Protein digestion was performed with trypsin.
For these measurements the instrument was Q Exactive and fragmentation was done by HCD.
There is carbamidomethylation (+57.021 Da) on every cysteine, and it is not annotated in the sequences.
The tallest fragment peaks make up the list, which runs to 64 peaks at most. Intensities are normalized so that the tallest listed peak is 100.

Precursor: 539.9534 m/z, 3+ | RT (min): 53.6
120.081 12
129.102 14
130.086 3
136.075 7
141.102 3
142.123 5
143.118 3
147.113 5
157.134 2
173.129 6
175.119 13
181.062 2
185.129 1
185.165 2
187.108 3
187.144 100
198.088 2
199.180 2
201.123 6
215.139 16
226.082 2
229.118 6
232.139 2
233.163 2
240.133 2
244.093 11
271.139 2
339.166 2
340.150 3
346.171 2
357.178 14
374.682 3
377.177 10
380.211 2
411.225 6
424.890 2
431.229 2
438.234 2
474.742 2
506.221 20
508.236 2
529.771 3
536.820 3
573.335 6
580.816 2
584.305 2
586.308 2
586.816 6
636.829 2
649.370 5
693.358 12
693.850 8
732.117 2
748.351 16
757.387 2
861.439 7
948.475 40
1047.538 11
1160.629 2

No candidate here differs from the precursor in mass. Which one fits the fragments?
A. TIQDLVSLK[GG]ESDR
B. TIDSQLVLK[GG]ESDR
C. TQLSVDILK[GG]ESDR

Final answer: A, TIQDLVSLK[GG]ESDR. Counting the matched b and y ions gives 13 for A, 8 for B and 7 for C.

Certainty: firm, 99%
Ion assignments:
int. SL-CO: 173.129
y1: 175.119
int. VS: 187.108
a2: 187.144
int. SL: 201.123
b2: 215.139
int. DL: 229.118
int. QD: 244.093
int. IQD: 357.178
y5++: 374.682
y3: 377.177
y6++: 431.229
y7++: 474.742
y4: 506.221
y9++: 580.816
y11-H2O++: 693.358
y11-NH3++: 693.850
y5: 748.351
y6: 861.439
y7: 948.475
y8: 1047.538
y9: 1160.629